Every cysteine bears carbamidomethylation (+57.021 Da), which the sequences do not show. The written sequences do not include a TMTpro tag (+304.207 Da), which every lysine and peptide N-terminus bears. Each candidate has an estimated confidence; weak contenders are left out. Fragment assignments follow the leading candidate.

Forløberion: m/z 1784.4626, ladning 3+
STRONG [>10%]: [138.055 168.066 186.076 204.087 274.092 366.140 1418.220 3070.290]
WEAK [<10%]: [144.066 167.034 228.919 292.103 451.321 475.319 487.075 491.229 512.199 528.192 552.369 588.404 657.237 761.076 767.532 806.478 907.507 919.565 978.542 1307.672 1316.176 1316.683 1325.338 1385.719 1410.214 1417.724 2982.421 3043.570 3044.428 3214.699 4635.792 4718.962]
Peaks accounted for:
138.055,ox HexNAc fragment
144.066,ox HexNAc fragment
168.066,ox HexNAc-2H2O
186.076,ox HexNAc-H2O
204.087,ox HexNAc
366.140,ox HexHexNAc
451.321,y(1)+
475.319,b(2)+
528.192,ox Hex2HexNAc
552.369,y(2)+
588.404,b(3)+
806.478,b(5)+
907.507,y(5)+
919.565,b(6)+
978.542,y(6)+
1316.176,Y0++
1316.683,Y0++ isotope
1417.724,Y1++
1418.220,Y1++ isotope
Proposed sequence: AVISMLNETM[+15.9949]NEAPEETK with an N-glycan of about 2718 Da, composition not settled, taking the precursor as the M+2 isotope peak
How sure: 90%

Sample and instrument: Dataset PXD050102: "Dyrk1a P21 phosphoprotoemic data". The material is from Mus musculus. Conditions of this sample: material: whole brain; time: postnatal day 21; extract: phosphopeptide immunoaffinity enrichment. The proteins were cleaved with trypsin. MS/MS on Orbitrap Fusion, fragmentation by HCD.